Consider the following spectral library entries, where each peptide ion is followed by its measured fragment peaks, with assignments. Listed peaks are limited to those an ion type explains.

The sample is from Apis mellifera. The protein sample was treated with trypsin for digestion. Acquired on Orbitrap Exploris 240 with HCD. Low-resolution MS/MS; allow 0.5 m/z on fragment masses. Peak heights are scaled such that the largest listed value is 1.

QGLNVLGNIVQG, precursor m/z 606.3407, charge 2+
169.19: 0.159 (b2-NH3)
186.20: 1.000 (b2)
204.16: 0.525 (y2)
285.20: 0.360 (y3-H2O)
299.22: 0.140 (b3)
303.19: 0.127 (y3)
396.16: 0.216 (b4-NH3)
398.35: 0.120 (y4-H2O)
413.24: 0.177 (b4)
494.34: 0.104 (b5-H2O)
495.31: 0.634 (b5-NH3)
496.25: 0.140 (b5-NH3 13C)
512.36: 0.220 (b5)
608.37: 0.151 (b6-NH3)
665.36: 0.121 (b7-NH3)
778.49: 0.130 (b8-H2O)
779.49: 0.349 (b8-NH3)
780.45: 0.114 (b8-NH3 13C)
796.42: 0.144 (b8)
891.62: 0.111 (b9-H2O)
892.61: 0.240 (b9-NH3)
Estimated confidence: high, 99%

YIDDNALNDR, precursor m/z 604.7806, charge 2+
157.16: 0.110 (y1-H2O)
175.17: 0.559 (y1)
249.24: 1.000 (a2)
272.19: 0.092 (y2-H2O)
277.23: 0.108 (b2)
290.23: 0.099 (y2)
387.27: 0.090 (y3-NH3)
404.29: 0.116 (y3)
517.29: 0.172 (y4)
588.36: 0.151 (y5)
702.42: 0.279 (y6)
703.37: 0.095 (y6 13C)
817.45: 0.226 (y7)
818.46: 0.073 (y7 13C)
915.45: 0.106 (y8-NH3)
932.50: 0.821 (y8)
933.45: 0.308 (y8 13C)
Estimated confidence: high, 99%

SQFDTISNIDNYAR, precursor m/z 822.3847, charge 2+
136.13: 0.451 (imm(Y))
157.12: 0.203 (y1-H2O)
175.17: 0.601 (y1)
199.14: 0.301 (b2-NH3)
216.16: 1.000 (b2)
229.20: 0.820 (y2-NH3)
346.24: 0.243 (b3-NH3)
391.17: 0.460 (y3-H2O)
523.27: 0.484 (y4)
524.31: 0.221 (y4 13C)
638.34: 0.315 (y5)
952.57: 0.850 (y8)
953.57: 0.249 (y8 13C)
1065.65: 0.232 (y9)
1166.65: 0.241 (y10)
1281.73: 0.230 (y11)
1428.79: 0.209 (y12)
Estimated confidence: high, 99%

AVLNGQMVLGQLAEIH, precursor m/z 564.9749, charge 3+
143.18: 0.628 (a2)
156.14: 1.000 (y1)
171.23: 0.436 (b2)
235.18: 0.219 (y4(2+))
251.20: 0.210 (y2-H2O)
269.22: 0.550 (y2)
284.17: 0.276 (b3)
380.26: 0.218 (b4-H2O or y3-H2O)
398.22: 0.300 (y3)
469.30: 0.596 (y4)
582.38: 0.334 (y5)
714.48: 0.206 (b7)
767.50: 0.336 (y7)
Estimated confidence: high, 99%